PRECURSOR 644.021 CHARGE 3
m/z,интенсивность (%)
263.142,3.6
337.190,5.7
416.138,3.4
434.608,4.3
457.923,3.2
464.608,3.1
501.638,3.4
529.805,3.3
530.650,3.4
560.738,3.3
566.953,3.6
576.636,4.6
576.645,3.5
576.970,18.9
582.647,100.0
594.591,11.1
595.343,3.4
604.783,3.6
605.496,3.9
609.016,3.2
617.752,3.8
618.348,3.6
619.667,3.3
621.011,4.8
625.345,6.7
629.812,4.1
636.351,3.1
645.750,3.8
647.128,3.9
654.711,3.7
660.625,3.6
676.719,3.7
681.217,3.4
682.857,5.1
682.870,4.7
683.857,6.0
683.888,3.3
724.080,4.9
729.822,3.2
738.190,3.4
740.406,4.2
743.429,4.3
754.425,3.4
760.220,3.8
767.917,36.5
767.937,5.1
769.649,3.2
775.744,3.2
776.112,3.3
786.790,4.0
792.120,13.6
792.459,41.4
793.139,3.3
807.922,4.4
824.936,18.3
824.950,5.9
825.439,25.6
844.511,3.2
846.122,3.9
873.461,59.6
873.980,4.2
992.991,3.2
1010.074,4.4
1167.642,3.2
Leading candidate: ALPNGLDVTFEVTELRR
How sure: good, 90%
Could also be: n/a
Monoisotopic mass: 1929.0320 Da
Matched intensity: 47%
From protein: Sorting and assembly machinery component 50 homolog (Samm50, Q8BGH2)
Species: Mus musculus
Observed mass: 1929.041 Da
Peak assignments: y15^3 (582.647) | y15^2 (873.461) | y13^2 (767.917) | y14^2 M+1 (825.439) | y14^2 (824.936) | y10^2 (625.345) | y11^2 (682.857)

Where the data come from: Species: Mus musculus. Sample details: material: liver; extract: endogenous peptide extract. No enzymatic digestion preceded the measurement of these peptides. The mass spectrometer was timsTOF HT.